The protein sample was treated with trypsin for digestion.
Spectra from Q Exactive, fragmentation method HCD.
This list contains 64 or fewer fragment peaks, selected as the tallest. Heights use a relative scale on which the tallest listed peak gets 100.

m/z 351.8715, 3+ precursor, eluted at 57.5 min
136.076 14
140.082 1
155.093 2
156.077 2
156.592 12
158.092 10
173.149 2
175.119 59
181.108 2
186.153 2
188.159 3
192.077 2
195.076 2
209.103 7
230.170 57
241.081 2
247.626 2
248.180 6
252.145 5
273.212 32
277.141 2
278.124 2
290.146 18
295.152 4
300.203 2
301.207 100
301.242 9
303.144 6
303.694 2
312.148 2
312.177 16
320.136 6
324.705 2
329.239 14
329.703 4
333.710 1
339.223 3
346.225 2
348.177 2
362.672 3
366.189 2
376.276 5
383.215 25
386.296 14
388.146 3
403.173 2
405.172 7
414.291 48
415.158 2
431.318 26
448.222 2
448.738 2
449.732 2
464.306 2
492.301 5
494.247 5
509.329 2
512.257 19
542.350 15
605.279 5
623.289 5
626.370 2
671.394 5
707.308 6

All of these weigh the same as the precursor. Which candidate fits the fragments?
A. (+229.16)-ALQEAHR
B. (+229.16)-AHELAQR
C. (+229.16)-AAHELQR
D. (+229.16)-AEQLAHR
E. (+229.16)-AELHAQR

Option A: (+229.16)-ALQEAHR. b and y ions matched in the spectrum: 9 for A, 2 for B, 2 for C, 6 for D and 2 for E.

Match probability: 99%
Interpreted peaks:
- 156.592: y2^2+
- 158.092: y1-NH3
- 175.119: y1
- 181.108: internal AH-CO
- 209.103: internal AH
- 230.170: tag ion
- 247.626: y4-H2O^2+
- 273.212: a1
- 295.152: y2-NH3
- 301.207: b1
- 312.148: y5-NH3^2+
- 312.177: y2
- 366.189: y3-NH3
- 383.215: y3
- 386.296: a2
- 414.291: b2
- 494.247: y4-H2O
- 512.257: y4
- 542.350: b3
- 623.289: y5-NH3
- 671.394: b4